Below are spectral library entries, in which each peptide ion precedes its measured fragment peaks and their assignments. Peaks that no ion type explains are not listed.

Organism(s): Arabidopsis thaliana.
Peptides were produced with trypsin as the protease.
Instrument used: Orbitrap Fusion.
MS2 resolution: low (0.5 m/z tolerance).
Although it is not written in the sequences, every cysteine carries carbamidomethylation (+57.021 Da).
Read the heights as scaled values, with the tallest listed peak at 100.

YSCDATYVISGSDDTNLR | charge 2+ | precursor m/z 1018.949
175.1	29	y1
503.5	32	y4
526.2	17	b4
618.3	21	y5
661.6	15	y12-H2O 2+
680.4	18	b6-H2O
820.4	26	y7
843.5	21	b7-H2O
877.5	51	y8
878.6	32	y8 isotope
964.5	97	y9
965.6	51	y9 isotope
1010.8	65	p-NH3 2+
1077.6	100	y10
1078.6	42	y10 isotope
1176.7	74	y11
1177.7	41	y11 isotope
1339.7	42	y12
1340.8	19	y12 isotope
1419.7	26	b13
1420.9	18	b13 isotope
1440.8	21	y13
1441.8	19	y13 isotope
Estimated probability: 99%

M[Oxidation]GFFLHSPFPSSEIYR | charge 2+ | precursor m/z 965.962
136.1	16	imm. Y
175.2	37	y1
352.2	22	b3
499.3	17	b4
612.4	17	b5
651.6	22	y11-H2O 2+
660.5	24	y11 2+
749.5	35	b6
818.5	25	b7-H2O
836.4	44	b7
837.5	27	b7 isotope
851.5	40	y7
956.9	80	p-H2O 2+
1095.7	100	y9
1096.7	42	y9 isotope
1182.7	86	y10
1183.6	45	y10 isotope
1319.8	49	y11
Estimated probability: 99%

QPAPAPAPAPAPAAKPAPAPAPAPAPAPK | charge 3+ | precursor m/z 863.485
129.1	22	y1-H2O
226.1	10	b2
244.3	15	y2
297.3	16	b3
377.3	23	b4-NH3
412.3	9	y4
448.3	40	b5-NH3
449.3	9	b5-NH3 isotope
543.0	8	y12 2+
545.4	8	b6-NH3
616.4	12	b7-NH3
627.0	9	y14 2+
653.0	10	y22 3+
748.6	12	y8
765.1	16	y26 3+
810.7	19	y18 2+
857.7	88	p-H2O 3+
894.8	33	y20 2+
916.5	16	y10
951.7	12	b11-H2O
952.6	9	b11-H2O isotope
978.9	95	y22 2+
1014.4	11	y23 2+
1062.9	100	y24 2+
1084.7	25	y12
1085.7	14	y12 isotope
1147.0	47	y26 2+
1182.6	7	y27 2+
1190.7	11	b14-H2O
1208.7	10	b14
1252.8	48	y14
1253.8	37	y14 isotope
Estimated probability: 99%

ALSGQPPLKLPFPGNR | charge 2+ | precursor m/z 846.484
175.2	12	y1
185.3	13	b2
244.3	9	a3
272.2	17	b3
443.3	15	y4
457.4	14	b5
618.6	100	y11 2+
687.4	17	y6
754.7	20	y14 2+
811.2	40	y15 2+
837.8	32	p-H2O 2+
1005.6	16	b10
1138.8	20	y10
1235.7	42	y11
1236.8	27	y11 isotope
Estimated probability: 99%